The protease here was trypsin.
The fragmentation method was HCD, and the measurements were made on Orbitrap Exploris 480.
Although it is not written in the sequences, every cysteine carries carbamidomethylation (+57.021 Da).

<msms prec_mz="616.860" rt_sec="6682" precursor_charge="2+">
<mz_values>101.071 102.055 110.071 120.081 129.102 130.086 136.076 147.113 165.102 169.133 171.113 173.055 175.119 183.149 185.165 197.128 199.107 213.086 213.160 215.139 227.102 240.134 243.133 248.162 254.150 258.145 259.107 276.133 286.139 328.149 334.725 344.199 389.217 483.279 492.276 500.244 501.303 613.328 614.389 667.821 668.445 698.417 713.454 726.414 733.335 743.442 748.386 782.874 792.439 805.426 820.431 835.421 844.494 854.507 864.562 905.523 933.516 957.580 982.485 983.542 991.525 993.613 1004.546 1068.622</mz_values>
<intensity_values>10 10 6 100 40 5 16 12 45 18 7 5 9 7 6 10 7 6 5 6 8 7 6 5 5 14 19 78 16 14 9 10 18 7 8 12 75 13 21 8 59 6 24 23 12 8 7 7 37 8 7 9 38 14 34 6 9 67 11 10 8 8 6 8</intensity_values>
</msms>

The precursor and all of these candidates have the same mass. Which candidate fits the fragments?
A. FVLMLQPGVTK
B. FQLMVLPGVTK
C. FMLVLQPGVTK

Select B (FQLMVLPGVTK). The matched b and y ions number 3 for A, 9 for B and 3 for C.

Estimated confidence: 99%
What each peak is: F immonium (120.081), b2 (276.133), y5 (501.303), y9 (957.580), y1-H2O (129.102), y8 (844.494), y7 (713.454), y6 (614.389), b2-NH3 (259.107), b3 (389.217), internal GVT (258.145), y1 (147.113), internal LMV (344.199), Q immonium (101.071), y10-NH3 (1068.622), internal GVT-H2O (240.134), internal VL-CO (185.165), y2 (248.162), y1-NH3 (130.086), internal PGV (254.150), internal VL (213.160)
Probably co-isolated: RLDDILKEPVPLALVR (3+, m/z 616.37): y1 (175.119), b4 (500.244), b5 (613.328), y6 (668.445), b6 (726.414), b7 (854.507), y8 (864.562), y9 (993.613)